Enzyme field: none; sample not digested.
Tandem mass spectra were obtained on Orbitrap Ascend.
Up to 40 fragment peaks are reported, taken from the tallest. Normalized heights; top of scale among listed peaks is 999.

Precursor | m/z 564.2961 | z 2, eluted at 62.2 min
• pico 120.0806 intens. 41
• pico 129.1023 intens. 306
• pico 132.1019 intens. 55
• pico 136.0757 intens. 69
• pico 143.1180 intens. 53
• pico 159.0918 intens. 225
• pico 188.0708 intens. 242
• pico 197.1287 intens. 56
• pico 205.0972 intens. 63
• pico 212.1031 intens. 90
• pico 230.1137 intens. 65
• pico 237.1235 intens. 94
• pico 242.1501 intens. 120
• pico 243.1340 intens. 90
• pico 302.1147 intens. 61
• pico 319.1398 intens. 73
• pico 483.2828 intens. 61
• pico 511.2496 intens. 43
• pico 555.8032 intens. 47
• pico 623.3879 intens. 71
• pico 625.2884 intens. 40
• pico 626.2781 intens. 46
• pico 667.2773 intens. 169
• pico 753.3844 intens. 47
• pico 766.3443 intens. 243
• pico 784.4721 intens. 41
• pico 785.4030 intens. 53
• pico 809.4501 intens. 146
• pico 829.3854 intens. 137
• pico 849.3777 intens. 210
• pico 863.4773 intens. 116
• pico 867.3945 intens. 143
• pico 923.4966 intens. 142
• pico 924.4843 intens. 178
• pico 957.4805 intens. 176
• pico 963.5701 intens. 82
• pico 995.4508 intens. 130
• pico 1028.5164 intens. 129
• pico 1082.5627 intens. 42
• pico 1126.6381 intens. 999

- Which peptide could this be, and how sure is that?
  VAKPNIGENW
Confidence in the match: firm, 99%

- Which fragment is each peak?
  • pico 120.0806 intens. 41 [unassigned]
• pico 129.1023 intens. 306 [unassigned]
• pico 132.1019 intens. 55 [unassigned]
• pico 136.0757 intens. 69 [unassigned]
• pico 143.1180 intens. 53 [a2]
• pico 159.0918 intens. 225 [W immonium]
• pico 188.0708 intens. 242 [unassigned]
• pico 197.1287 intens. 56 [unassigned]
• pico 205.0972 intens. 63 [y1]
• pico 212.1031 intens. 90 [unassigned]
• pico 230.1137 intens. 65 [unassigned]
• pico 237.1235 intens. 94 [unassigned]
• pico 242.1501 intens. 120 [unassigned]
• pico 243.1340 intens. 90 [unassigned]
• pico 302.1147 intens. 61 [y2-NH3]
• pico 319.1398 intens. 73 [y2]
• pico 483.2828 intens. 61 [unassigned]
• pico 511.2496 intens. 43 [int(PNIGE)]
• pico 555.8032 intens. 47 [unassigned]
• pico 623.3879 intens. 71 [b6]
• pico 625.2884 intens. 40 [unassigned]
• pico 626.2781 intens. 46 [unassigned]
• pico 667.2773 intens. 169 [unassigned]
• pico 753.3844 intens. 47 [unassigned]
• pico 766.3443 intens. 243 [unassigned]
• pico 784.4721 intens. 41 [unassigned]
• pico 785.4030 intens. 53 [unassigned]
• pico 809.4501 intens. 146 [b8]
• pico 829.3854 intens. 137 [y7]
• pico 849.3777 intens. 210 [unassigned]
• pico 863.4773 intens. 116 [unassigned]
• pico 867.3945 intens. 143 [unassigned]
• pico 923.4966 intens. 142 [b9]
• pico 924.4843 intens. 178 [unassigned]
• pico 957.4805 intens. 176 [y8]
• pico 963.5701 intens. 82 [unassigned]
• pico 995.4508 intens. 130 [unassigned]
• pico 1028.5164 intens. 129 [y9]
• pico 1082.5627 intens. 42 [unassigned]
• pico 1126.6381 intens. 999 [unassigned]
Probable co-eluting peptide: KYMEDVTQI (2+), giving 132.1019 (y1), 667.2773 (b5), 766.3443 (b6), 867.3945 (b7), 995.4508 (b8)